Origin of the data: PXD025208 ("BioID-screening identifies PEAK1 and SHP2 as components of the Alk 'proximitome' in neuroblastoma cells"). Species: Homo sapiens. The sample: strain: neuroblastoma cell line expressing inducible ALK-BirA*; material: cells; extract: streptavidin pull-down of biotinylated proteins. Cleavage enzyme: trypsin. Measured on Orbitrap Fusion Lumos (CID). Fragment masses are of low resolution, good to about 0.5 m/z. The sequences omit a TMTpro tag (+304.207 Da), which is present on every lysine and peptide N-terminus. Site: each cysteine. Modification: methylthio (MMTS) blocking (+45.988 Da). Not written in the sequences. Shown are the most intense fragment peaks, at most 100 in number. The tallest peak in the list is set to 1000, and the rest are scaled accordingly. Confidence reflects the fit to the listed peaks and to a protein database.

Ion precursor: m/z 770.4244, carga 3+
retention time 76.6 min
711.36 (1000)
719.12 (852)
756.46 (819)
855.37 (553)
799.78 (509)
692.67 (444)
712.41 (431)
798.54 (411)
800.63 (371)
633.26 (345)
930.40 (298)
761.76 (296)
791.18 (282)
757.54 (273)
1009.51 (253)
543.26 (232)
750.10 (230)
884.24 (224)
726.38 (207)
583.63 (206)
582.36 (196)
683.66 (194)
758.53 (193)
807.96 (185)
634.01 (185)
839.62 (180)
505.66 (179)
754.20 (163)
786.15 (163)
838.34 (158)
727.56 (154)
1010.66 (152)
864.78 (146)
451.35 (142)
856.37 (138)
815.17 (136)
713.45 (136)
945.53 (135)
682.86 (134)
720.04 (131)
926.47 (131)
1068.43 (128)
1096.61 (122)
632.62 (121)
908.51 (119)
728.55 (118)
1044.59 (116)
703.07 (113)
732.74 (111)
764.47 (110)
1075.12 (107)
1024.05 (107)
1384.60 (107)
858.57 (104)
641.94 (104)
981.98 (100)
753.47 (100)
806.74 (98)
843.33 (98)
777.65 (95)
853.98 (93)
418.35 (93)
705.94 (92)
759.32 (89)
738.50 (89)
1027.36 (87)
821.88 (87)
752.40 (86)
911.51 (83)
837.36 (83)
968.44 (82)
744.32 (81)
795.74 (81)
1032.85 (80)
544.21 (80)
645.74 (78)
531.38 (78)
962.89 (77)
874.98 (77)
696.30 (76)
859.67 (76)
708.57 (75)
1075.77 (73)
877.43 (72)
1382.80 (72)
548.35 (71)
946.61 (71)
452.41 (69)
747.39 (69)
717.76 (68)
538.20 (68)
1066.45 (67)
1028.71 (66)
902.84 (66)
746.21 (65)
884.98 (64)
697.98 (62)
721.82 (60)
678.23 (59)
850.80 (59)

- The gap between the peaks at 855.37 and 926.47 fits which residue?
  The peaks are 71.10 apart, matching alanine (A) with residue mass 71.04.

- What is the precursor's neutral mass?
  That works out to 2308.251 Da: (m/z − 1.00728) × 3.

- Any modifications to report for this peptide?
  Negative.

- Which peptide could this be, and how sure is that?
  LLGPAPGVSWTAGSPAPAEAR
How sure: 99%

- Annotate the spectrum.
  y5	543.26
y7	711.36
y8	798.54
y9	855.37
y10	926.47
y16++	777.65
b1	418.35
b2	531.38
b9	1096.61
b11++	692.67
b14++	799.78
b16++	884.24
y9-H2O	837.36
y9-NH3	838.34
b5-H2O	738.50
b12-H2O++	719.12
b13-H2O++	747.39
b15-H2O++	839.62
b16-H2O++	874.98
b10++ or y13-H2O++	641.94
b5 or b13++	756.46
b8 or y11-H2O	1009.51
prec-H2O+++	764.47
y5 isotope	544.21
y7 isotope	712.41
y9 isotope	856.37

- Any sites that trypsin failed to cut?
  Zero missed sites.

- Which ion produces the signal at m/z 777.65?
  For m/z 777.65, the assignment is y16++: the last 16 residues (PGVSWTAGSPAPAEAR), charge 2+.

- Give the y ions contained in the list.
  y5, y7, y8, y9, y10 and y16.

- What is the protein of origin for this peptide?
  ALK tyrosine kinase receptor (ALK, Q9UM73), residues 101 to 121.